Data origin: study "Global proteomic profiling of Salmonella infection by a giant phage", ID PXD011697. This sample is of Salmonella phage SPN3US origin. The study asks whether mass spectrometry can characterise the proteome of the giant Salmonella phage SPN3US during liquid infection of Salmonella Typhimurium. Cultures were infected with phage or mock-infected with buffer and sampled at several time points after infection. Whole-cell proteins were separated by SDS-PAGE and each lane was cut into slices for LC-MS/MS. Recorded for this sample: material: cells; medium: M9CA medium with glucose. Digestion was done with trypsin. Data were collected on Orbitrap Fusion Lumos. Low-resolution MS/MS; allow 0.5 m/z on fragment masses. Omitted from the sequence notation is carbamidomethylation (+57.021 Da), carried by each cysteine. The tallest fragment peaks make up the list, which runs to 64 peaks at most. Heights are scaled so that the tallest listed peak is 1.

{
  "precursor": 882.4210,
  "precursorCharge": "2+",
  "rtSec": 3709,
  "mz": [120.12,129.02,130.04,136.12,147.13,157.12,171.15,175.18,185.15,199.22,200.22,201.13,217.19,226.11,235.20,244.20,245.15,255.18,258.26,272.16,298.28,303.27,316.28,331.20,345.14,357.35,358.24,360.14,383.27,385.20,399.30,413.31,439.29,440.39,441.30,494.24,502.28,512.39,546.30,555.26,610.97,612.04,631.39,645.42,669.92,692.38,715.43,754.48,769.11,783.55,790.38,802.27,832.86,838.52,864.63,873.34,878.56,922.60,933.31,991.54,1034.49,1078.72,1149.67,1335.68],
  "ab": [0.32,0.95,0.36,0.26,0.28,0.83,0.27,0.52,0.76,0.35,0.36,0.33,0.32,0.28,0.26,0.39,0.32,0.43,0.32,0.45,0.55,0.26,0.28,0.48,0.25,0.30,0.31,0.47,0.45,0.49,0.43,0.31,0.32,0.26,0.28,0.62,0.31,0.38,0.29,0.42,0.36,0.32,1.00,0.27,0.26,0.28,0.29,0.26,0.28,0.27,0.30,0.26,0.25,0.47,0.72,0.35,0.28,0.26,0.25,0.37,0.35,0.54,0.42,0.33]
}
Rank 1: TTILDDATASDIDEQR
Conf.: probable, 90%
Modified residues: none; Molecular formula: C71H118N20O32; Mass error: +3.0 ppm; Share of listed intensity explained: 17%; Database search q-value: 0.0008; Measured neutral mass: 1762.827 Da
Matched peaks: y1-H2O 157.12, y1 or a2 175.18, b2-H2O 185.15, y2 303.27, b3 316.28, y11++ 610.97, precursor-H2O++ 873.34, y8 933.31, y9 1034.49, y12 1335.68